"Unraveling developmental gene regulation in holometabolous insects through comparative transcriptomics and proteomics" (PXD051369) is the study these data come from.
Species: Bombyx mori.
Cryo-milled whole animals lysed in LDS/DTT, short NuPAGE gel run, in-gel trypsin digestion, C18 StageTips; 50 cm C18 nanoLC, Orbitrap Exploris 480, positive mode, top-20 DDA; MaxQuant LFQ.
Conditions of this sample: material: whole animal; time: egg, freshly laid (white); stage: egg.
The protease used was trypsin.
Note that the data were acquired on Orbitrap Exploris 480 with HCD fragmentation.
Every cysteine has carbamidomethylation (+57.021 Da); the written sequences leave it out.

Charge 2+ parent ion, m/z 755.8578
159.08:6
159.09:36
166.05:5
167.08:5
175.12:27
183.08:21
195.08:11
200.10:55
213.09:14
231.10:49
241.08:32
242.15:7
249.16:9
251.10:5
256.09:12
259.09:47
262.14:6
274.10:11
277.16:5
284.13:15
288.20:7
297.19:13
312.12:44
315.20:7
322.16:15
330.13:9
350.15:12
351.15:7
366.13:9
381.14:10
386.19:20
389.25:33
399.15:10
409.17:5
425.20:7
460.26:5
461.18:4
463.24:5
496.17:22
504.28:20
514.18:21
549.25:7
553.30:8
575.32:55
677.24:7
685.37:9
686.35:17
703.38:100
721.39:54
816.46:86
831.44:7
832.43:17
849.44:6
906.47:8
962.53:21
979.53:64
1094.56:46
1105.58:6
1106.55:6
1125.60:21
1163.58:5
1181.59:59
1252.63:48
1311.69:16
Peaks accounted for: 175.12 [y_1] | 288.20 [y_2] | 389.25 [y_3] | 504.28 [y_4] | 575.32 [y_5] | 703.38 [y_6] | 816.46 [y_7] | 979.53 [y_8] | 1094.56 [y_9] | 1181.59 [y_10] | 1252.63 [y_11] | 259.09 [b_2] | 330.13 [b_3] | 685.37 [y_6-H2O] | 686.35 [y_6-NH3] | 1163.58 [y_10-H2O] | 241.08 [b_2-H2O] | 312.12 [b_3-H2O] | 399.15 [b_4-H2O] | 514.18 [b_5-H2O] | 677.24 [b_6-H2O] | 231.10 [a_2] | 159.08 [int AS] | 242.15 [int LQ] | 249.16 [int YL-CO] | 256.09 [int ASD-H2O] | 274.10 [int ASD] | 277.16 [int YL] | 366.13 [int SDY]
Plausible peptides:
* EEASDYLQADTIR (99%)
Modifications: none | Formula: C63H99N17O26 | Monoisotopic mass: 1509.6947 Da | Error: +4.2 ppm | Explained intensity: 64% | Protein: Endoplasmin-like protein (101743498, H9U396) | Species: Bombyx mori | Stretches of unproven order: none
Probably mixed in: AQWYLQPAKYDK (2+, m/z 755.89): 200.10 [b_2] | 262.14 [y_2] | 386.19 [b_3] | 549.25 [b_4] | 553.30 [y_4] | 721.39 [y_6] | 962.53 [y_8] | 1125.60 [y_9] | 1311.69 [y_10]